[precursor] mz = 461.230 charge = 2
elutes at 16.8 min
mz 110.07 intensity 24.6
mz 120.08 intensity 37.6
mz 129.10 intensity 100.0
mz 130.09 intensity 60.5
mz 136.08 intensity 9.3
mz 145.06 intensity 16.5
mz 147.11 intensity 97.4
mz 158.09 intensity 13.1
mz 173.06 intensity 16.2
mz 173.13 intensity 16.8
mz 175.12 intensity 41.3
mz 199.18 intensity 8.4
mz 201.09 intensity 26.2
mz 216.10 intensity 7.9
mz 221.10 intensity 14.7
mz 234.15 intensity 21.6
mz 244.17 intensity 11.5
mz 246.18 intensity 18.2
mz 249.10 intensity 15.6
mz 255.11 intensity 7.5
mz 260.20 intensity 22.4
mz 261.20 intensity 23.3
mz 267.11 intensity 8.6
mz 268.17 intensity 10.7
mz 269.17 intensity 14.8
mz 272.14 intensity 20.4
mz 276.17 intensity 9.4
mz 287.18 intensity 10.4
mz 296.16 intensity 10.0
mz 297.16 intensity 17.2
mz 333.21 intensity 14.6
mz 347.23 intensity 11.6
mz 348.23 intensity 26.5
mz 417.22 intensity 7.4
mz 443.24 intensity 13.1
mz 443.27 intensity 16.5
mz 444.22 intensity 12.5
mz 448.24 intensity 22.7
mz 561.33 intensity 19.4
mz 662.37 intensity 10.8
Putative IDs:
1) DGSTIDSVK - 99%
Modifications: none; Formula: C37H64N10O17; Calculated monoisotopic mass: 920.4451 Da; Bonds covered: 7 of 8; Protein match: PDZ domain-containing protein GIPC2 (Gipc2, Q9Z2H7); Residues: 146-154; Neutral mass: 920.445 Da
Identified fragments:
y_1-H2O 129.10
y_1-NH3 130.09
a_2 145.06
y_1 147.11
b_2 173.06
y_2 246.18
y_3 333.21
y_4 448.24
y_5 561.33
y_6 662.37

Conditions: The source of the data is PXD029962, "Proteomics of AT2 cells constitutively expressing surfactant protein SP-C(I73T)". Sampled organism(s): Mus musculus. The sample: strain: C57BL/6J; material: isolated lung alveolar type 2 cells; genotype: wild type (WT/CreERT). For digestion, trypsin was used. The spectra come from Q Exactive HF, and fragmentation was by HCD.